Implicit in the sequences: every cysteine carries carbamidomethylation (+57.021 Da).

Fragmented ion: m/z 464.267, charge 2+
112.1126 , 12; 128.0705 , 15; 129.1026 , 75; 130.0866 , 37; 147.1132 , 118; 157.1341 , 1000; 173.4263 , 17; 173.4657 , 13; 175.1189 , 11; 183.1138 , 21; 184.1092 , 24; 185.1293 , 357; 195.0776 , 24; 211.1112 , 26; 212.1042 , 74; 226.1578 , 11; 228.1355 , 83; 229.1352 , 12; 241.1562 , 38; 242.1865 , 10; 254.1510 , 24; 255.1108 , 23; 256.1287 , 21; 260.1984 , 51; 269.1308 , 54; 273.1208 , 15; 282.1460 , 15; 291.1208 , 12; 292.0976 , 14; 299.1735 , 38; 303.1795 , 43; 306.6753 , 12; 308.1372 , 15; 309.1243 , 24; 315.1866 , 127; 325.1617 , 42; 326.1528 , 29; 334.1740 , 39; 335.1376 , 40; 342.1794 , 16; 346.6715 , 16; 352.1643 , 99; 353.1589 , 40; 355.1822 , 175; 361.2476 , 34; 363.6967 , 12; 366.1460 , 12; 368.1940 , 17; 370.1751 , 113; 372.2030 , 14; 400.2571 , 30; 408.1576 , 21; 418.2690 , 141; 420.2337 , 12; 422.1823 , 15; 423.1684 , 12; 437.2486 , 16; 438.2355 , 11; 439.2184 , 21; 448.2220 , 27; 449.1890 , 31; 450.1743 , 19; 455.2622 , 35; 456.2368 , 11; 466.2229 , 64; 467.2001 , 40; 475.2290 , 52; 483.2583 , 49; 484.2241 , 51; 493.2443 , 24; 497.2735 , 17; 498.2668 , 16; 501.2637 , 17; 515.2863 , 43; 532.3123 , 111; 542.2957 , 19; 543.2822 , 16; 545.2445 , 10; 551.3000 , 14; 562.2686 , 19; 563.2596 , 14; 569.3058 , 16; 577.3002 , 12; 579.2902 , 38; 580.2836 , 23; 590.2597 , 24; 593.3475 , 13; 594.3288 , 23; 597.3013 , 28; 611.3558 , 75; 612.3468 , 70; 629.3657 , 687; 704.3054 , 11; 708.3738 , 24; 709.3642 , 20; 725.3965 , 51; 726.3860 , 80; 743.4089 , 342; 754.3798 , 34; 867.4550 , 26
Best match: ALNPNGTIK (99%)
Formula: C40H70N12O13; Monoisotopic mass: 926.5185 Da; Share of listed intensity explained: 68%; Taxon: Fusobacterium nucleatum
Peak assignments:
129.1026: y1-H2O
130.0866: y1-NH3
147.1132: y1
157.1341: a2
184.1092: internal NP-CO
185.1293: b2
212.1042: internal NP
228.1355: internal LN
242.1865: y2-H2O
255.1108: internal NGT-H2O
260.1984: y2
273.1208: internal NGT
282.1460: b3-NH3
299.1735: b3
306.6753: y6-NH3 2+
315.1866: y6 2+
361.2476: y3
363.6967: y7-NH3 2+
370.1751: internal PNGT
400.2571: y4-H2O
418.2690: y4
420.2337: y8-NH3 2+
455.2622: precursor-H2O 2+
483.2583: internal PNGTI
493.2443: b5-NH3
515.2863: y5-NH3
532.3123: y5
611.3558: y6-H2O
629.3657: y6
725.3965: y7-H2O
726.3860: y7-NH3
743.4089: y7

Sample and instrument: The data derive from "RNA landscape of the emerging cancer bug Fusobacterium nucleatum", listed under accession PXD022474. The sample under study is from Fusobacterium nucleatum subsp. nucleatum ATCC 23726. Conditions of this sample: strain: ATCC 23726. The peptides come from proteins digested with trypsin. Setup: Orbitrap Fusion, HCD.